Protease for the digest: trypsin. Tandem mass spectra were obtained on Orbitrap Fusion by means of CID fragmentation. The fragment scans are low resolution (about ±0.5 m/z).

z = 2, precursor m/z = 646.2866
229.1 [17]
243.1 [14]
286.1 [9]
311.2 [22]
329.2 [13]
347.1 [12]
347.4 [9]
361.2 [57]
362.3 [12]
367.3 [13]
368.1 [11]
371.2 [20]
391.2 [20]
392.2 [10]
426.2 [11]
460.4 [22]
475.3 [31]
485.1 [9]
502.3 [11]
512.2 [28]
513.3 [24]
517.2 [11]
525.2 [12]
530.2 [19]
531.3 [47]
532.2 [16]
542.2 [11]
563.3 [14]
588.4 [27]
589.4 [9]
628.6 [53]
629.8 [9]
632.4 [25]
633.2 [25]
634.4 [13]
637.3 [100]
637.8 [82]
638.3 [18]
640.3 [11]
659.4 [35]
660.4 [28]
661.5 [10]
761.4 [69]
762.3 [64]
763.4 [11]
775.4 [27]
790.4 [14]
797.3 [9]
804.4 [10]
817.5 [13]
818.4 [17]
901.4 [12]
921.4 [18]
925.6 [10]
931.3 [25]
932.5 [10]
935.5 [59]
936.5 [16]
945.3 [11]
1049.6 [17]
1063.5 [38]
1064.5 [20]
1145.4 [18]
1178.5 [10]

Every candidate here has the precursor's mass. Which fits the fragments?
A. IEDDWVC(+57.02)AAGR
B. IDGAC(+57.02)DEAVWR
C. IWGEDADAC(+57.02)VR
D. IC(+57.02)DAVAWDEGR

B
Matching the b and y ions to the spectrum gives 7 for A, 15 for B, 3 for C and 7 for D.

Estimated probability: 99%
Matched peaks:
ion	m/z
b2	229.1
b3	286.1
a4	329.2
y2	361.2
y2 13C	362.3
y3	460.4
b5	517.2
y4	531.3
y4 13C	532.2
b6	632.4
precursor-H2O++	637.3
y5	660.4
y5 13C	661.5
b7	761.4
y6	775.4
a8	804.4
b9	931.3
b9 13C	932.5
y7	935.5
y7 13C	936.5
y9	1063.5
y9 13C	1064.5
y10	1178.5